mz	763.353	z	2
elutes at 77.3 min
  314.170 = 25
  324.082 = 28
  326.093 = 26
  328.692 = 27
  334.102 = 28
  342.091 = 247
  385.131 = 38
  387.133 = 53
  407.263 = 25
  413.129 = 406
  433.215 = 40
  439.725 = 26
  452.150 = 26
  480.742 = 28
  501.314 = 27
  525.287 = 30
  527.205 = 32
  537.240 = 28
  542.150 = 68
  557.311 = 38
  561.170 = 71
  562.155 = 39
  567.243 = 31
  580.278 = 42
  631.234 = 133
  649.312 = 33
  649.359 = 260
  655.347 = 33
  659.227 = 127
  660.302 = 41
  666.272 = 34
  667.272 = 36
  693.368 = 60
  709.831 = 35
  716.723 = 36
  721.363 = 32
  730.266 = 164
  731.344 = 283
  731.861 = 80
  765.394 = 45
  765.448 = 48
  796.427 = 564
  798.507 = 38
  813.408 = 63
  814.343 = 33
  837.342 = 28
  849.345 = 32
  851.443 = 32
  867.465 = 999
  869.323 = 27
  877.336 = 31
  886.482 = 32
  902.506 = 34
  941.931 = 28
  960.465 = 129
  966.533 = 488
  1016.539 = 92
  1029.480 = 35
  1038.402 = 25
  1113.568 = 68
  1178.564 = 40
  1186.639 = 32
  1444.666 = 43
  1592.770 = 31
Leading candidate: (pyro)-QDDAM(ox)VAFQNFIK
Probability correct: 0.99
Modified residues: cyclisation to pyroglutamate on the N-terminus and oxidation on M5
Formula: C68H100N16O22S
Calculated monoisotopic mass: 1524.6919 Da
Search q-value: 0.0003
Precursor neutral mass: 1524.691 Da
Residues whose order the peaks leave open: Q1-D3, Q9-N10, F11-K13
Fragment annotation: {"y7": 867.47, "y6": 796.43, "y8": 966.53, "b4": 413.13, "precursor-64^2": 731.34, "y5": 649.36, "b3": 342.09, "b7": 730.27, "a6": 631.23, "b6": 659.23, "y9": 1113.57, "b5-18": 542.15, "a4": 385.13, "b7-64": 666.27, "b8": 877.34, "int(FQNF)": 537.24, "int(DAM(ox))": 334.10, "b3-18": 324.08, "y3": 407.26}

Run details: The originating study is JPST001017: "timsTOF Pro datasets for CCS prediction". The biological material was derived from Escherichia coli. Sample details: run type: fraction series; extract: tryptic digest, SCX StageTip fractionation; fraction: SCX fraction 1. Enzyme: trypsin. Data acquired on timsTOF Pro.